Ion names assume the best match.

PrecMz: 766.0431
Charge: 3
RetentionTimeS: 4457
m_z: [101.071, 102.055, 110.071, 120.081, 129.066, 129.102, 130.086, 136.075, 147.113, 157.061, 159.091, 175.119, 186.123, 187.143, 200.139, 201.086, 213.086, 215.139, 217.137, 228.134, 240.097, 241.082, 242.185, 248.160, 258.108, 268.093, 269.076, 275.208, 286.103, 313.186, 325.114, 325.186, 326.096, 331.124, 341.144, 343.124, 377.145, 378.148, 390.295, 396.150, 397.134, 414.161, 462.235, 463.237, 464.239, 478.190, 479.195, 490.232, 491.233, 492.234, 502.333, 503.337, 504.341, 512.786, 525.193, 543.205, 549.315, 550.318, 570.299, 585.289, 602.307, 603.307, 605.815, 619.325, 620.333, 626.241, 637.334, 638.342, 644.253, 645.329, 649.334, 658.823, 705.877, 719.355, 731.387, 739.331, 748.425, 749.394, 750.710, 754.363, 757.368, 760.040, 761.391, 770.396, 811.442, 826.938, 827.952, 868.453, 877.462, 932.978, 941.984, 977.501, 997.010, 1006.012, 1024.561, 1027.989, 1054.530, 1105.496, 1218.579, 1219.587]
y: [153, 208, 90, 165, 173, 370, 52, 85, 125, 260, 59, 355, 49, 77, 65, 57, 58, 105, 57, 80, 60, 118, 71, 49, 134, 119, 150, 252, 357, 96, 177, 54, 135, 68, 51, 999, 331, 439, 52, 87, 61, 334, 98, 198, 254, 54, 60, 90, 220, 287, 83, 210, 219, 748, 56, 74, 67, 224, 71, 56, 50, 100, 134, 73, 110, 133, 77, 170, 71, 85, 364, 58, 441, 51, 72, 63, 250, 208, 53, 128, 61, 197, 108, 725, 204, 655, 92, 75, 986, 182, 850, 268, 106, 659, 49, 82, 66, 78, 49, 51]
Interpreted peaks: [(175.119, "y1 +R"), (811.442, "y7"), (1024.561, "y9 +GR"), (512.786, "y9^2"), (570.299, "y10^2 +D"), (605.815, "y11^2 +A"), (649.334, "y12^2 +S"), (705.877, "y13^2 +L"), (770.396, "y14^2 +E"), (826.938, "y15^2 +L"), (877.462, "y16^2 +T"), (941.984, "y17^2 +E"), (977.501, "y18^2 +A"), (1006.012, "y19^2 +G"), (157.061, "b1 +(fo)-Q"), (286.103, "b2 +E"), (343.124, "b3 +G"), (414.161, "b4 +A"), (543.205, "b5 +E"), (644.253, "b6 +T"), (761.391, "y14-H2O^2"), (868.453, "y16-H2O^2"), (932.978, "y17-H2O^2"), (997.010, "y19-H2O^2"), (268.093, "b2-H2O"), (269.076, "b2-NH3"), (325.114, "b3-H2O"), (326.096, "b3-NH3"), (396.150, "b4-H2O"), (397.134, "b4-NH3"), (525.193, "b5-H2O"), (626.241, "b6-H2O"), (739.331, "b7-H2O"), (129.066, "a1"), (258.108, "a2"), (760.040, "precursor-H2O^3"), (187.143, "internal TL-CO"), (201.086, "internal AE"), (215.139, "internal TL"), (331.124, "internal SADG"), (637.334, "internal PVTTHT"), (101.071, "Imm-Q"), (102.055, "Imm-E"), (110.071, "Imm-H")]
Assignment: (fo)-QEGAETLELSADGRPVTTHTR (medium, 80%); other (very low, 20%)

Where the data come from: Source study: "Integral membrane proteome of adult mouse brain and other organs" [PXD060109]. In terms of species, the sample is from Mus musculus. Conditions of this sample: genotype: wild type; material: forebrain; extract: integral membrane fraction (carbonate-extracted); time: adult. The digestion used trypsin.